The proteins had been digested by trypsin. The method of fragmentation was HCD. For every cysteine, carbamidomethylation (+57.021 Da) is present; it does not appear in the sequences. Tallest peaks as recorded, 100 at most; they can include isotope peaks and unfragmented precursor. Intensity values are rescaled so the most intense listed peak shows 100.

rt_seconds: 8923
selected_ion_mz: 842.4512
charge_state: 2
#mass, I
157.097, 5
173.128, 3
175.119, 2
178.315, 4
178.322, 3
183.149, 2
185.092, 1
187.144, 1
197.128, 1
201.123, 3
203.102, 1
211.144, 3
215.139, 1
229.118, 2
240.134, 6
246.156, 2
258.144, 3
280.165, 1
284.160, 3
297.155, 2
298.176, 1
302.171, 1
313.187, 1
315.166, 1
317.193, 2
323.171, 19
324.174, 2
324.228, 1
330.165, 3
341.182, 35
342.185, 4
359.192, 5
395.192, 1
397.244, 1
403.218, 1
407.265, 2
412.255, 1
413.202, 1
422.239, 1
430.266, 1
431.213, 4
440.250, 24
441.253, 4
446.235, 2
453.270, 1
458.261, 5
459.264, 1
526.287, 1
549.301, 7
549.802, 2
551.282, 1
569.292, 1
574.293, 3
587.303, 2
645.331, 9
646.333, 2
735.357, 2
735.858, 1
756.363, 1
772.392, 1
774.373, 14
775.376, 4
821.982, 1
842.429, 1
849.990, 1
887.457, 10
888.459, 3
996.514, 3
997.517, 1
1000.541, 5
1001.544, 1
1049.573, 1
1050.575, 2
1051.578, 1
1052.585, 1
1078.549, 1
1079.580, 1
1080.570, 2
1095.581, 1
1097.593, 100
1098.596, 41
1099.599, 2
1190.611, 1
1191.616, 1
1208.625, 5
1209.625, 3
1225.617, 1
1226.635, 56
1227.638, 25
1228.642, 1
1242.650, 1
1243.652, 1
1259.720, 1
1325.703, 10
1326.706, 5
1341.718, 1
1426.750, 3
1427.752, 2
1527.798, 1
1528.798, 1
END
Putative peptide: [+43.0058]-LTTVEPLIEAQEAAR
Match probability: 0.85
Also possible: none
Molecular formula: C72H122N20O26; Theoretical neutral mass: 1682.8839 Da; Share of listed intensity explained: 86%; Observed mass: 1682.888 Da; Residues the ladder does not order: none
Peaks accounted for: 157.097 b1; 173.128 internal TV-CO; 175.119 y1; 183.149 internal PL-CO; 185.092 internal TT-H2O; 201.123 internal TV; 203.102 internal TT; 211.144 internal PL; 229.118 internal VE; 240.134 b2-H2O; 246.156 y2; 258.144 b2; 284.160 internal TTV-H2O; 302.171 internal TTV; 317.193 y3; 324.228 internal PLI; 330.165 internal TVE; 341.182 b3-H2O; 342.185 b3-H2O 13C; 359.192 b3; 430.266 a4; 431.213 internal TTVE; 440.250 b4-H2O; 441.253 b4-H2O 13C; 446.235 y4; 453.270 internal EPLI; 458.261 b4; 459.264 b4 13C; 549.301 y10(2+); 549.802 y10(2+) 13C; 569.292 b5-H2O; 574.293 y5; 587.303 b5; 645.331 y6; 646.333 y6 13C; 756.363 y7-H2O; 774.373 y7; 775.376 y7 13C; 887.457 y8; 888.459 y8 13C; 1000.541 y9; 1001.544 y9 13C; 1079.580 y10-H2O; 1080.570 y10-NH3; 1097.593 y10; 1098.596 y10 13C; 1099.599 y10 13C2; 1208.625 y11-H2O; 1209.625 y11-H2O 13C; 1226.635 y11; 1227.638 y11 13C; 1228.642 y11 13C2; 1325.703 y12; 1326.706 y12 13C; 1426.750 y13; 1427.752 y13 13C; 1527.798 y14; 1528.798 y14 13C